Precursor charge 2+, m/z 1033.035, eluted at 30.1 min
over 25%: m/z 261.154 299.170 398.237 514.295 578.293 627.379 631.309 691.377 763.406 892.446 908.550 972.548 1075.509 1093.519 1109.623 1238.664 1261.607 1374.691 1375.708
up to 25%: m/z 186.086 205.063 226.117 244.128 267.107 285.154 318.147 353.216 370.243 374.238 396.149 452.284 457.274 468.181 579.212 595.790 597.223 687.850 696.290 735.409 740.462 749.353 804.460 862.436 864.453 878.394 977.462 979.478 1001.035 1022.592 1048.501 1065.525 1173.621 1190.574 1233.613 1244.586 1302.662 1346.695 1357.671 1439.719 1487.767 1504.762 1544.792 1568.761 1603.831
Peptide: LGQVVEHESNPAILGM[Oxidation]INK (almost certain)
Mods: oxidation on M16
Theoretical neutral mass: 2064.0674 Da
Matched intensity: 89%
Cleavages seen: 15 of 18
Organism: Flavobacterium johnsoniae
Measured neutral mass: 2064.055 Da
Order not shown by the fragments: L1-Q3, N18-K19
Interpreted peaks: int(GQ) (186.086), int(GM[Oxidation]) (205.063), y2-17 (244.128), y2 (261.154), int(EH) (267.107), int(GQV) (285.154), b3 (299.170), int(LGM[Oxidation]) (318.147), a4 (370.243), y3 (374.238), int(EHE) (396.149), b4 (398.237), int(PAILG) (452.284), y4-64 (457.274), int(HESN) (468.181), y5-64 (514.295), y5 (578.293), b11(2+) (595.790), y6-64 (627.379), b12(2+) (631.309), b13(2+) (687.850), y6 (691.377), a7 (735.409), y7-64 (740.462), b7 (763.406), y7 (804.460), a8 (864.453), b8 (892.446), y9-64 (908.550), y9 (972.548), b9 (979.478), precursor-64(2+) (1001.035), y10-64 (1022.592), a10 (1065.525), b10-18 (1075.509), b10 (1093.519), y11-64 (1109.623), y11 (1173.621), b11 (1190.574), a12 (1233.613), y12-64 (1238.664), b12-17 (1244.586), b12 (1261.607), y12 (1302.662), a13 (1346.695), b13-17 (1357.671), b13 (1374.691), y13 (1439.719), b14 (1487.767), y14-64 (1504.762), b15 (1544.792), y14 (1568.761), y15-64 (1603.831)

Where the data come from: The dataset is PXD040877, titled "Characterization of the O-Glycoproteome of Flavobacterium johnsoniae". The sample was prepared from Flavobacterium johnsoniae UW101. The study characterises the O-glycoproteome of the gliding Bacteroidota bacterium Flavobacterium johnsoniae, identifying glycosylation sites and the major glycan structure. Cells were fractionated into membrane (cell envelope), soluble and culture fluid fractions. Each fraction was separated by SDS-PAGE into 12 bands and analysed. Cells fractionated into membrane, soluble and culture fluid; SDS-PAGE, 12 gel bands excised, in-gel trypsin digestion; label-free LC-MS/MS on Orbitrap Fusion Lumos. Sample conditions: strain: UW101; material: soluble fraction; extract: SDS-PAGE gel bands, trypsin digest. Enzyme used for proteolysis: trypsin. The mass spectrometer used for acquisition was Orbitrap Fusion Lumos.